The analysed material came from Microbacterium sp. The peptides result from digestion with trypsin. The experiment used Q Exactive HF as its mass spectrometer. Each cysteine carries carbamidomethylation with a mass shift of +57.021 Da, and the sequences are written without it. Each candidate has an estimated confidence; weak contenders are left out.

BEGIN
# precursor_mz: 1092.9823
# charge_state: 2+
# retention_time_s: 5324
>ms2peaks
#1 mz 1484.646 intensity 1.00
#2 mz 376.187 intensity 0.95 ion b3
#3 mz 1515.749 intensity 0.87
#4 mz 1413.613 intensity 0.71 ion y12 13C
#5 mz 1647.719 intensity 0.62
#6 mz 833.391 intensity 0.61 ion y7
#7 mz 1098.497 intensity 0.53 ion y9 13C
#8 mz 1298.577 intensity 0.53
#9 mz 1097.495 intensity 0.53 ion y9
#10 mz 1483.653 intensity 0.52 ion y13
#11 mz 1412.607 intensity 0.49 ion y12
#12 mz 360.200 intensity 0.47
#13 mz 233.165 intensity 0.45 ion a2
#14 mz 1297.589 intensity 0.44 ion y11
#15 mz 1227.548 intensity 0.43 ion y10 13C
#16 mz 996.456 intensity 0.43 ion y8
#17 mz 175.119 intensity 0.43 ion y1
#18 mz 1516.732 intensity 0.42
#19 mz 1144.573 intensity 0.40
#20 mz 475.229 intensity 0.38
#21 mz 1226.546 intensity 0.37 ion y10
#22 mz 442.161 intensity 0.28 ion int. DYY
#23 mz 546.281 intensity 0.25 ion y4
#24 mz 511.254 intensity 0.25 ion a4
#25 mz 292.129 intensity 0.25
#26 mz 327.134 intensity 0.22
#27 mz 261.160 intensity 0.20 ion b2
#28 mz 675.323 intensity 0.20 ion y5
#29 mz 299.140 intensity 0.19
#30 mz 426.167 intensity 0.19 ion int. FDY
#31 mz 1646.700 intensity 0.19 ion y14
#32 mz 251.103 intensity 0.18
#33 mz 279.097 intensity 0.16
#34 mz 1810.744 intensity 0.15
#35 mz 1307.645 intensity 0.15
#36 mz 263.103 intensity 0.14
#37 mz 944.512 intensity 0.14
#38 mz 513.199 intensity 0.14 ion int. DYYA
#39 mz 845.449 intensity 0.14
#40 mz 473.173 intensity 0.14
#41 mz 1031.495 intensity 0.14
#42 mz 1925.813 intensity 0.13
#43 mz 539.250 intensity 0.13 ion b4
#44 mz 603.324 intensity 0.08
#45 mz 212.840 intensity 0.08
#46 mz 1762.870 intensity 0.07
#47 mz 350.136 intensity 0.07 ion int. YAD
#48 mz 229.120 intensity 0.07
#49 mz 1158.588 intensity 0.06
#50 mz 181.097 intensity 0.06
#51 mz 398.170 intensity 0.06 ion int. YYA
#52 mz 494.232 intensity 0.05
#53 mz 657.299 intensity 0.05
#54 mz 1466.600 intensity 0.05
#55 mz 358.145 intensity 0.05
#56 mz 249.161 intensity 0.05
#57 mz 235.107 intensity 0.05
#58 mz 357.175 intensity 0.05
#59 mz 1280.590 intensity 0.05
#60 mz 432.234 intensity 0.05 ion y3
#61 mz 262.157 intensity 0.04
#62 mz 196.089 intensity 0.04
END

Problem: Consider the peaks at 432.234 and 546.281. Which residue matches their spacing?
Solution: Subtraction gives 114.047, which matches the residue mass of asparagine (N) (114.043).

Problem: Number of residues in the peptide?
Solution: Residue count: 18.

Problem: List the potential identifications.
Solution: LFDYYADAETYGTENAWR
Estimated confidence: 0.99

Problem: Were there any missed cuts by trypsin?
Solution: Zero.

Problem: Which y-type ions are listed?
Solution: y1, y3, y4, y5, y7, y8, y9, y10, y11, y12, y13 and y14.

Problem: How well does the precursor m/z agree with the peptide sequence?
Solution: Calculated m/z: 1092.9791; error: +2.9 ppm.

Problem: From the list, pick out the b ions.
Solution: b2, b3 and b4.